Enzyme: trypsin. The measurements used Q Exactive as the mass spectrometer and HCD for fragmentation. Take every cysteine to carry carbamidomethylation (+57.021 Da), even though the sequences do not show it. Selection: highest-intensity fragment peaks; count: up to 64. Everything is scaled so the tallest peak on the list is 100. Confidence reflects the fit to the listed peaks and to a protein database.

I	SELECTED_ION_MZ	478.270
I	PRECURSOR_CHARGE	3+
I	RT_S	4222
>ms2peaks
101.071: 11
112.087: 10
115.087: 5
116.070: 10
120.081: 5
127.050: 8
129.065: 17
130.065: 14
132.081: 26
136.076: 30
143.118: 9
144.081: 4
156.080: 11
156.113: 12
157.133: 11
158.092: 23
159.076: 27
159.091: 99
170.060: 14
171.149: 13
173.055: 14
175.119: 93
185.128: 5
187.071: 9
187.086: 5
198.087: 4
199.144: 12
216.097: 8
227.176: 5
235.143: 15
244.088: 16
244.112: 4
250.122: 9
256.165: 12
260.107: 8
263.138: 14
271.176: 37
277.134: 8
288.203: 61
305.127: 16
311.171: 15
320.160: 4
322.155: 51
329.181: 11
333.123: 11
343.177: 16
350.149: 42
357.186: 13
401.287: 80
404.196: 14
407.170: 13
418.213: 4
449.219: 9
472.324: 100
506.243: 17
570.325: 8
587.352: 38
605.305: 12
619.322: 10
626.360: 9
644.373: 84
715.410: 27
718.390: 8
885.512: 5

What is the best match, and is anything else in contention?
WYVVGLAGN[+0.9840]AILR
Certainty: secure

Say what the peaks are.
{"101.07": "AG-28 internal", "112.09": "Imm-R-17", "129.07": "AG internal", "136.08": "Imm-Y", "157.13": "LA-28 internal", "158.09": "y1-17", "159.08": "N[+0.9840]A-28 internal", "159.09": "Imm-W", "171.15": "VV-28 internal", "173.06": "GN[+0.9840] internal", "175.12": "y1", "185.13": "LA internal", "187.07": "N[+0.9840]A internal", "199.14": "VV internal", "227.18": "IL internal", "235.14": "YV-28 internal", "256.17": "VVG internal", "263.14": "YV internal", "271.18": "y2-17", "288.20": "y2", "322.16": "a2", "350.15": "b2", "401.29": "y3", "449.22": "b3", "472.32": "y4", "570.33": "y5-17", "587.35": "y5", "605.31": "b5", "644.37": "y6", "715.41": "y7", "718.39": "b6", "885.51": "y9"}

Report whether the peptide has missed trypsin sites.
Missed cleavages: none.

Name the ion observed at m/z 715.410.
The signal at m/z 715.410 is annotated y7: the last 7 residues (AGNAILR), charge 1+.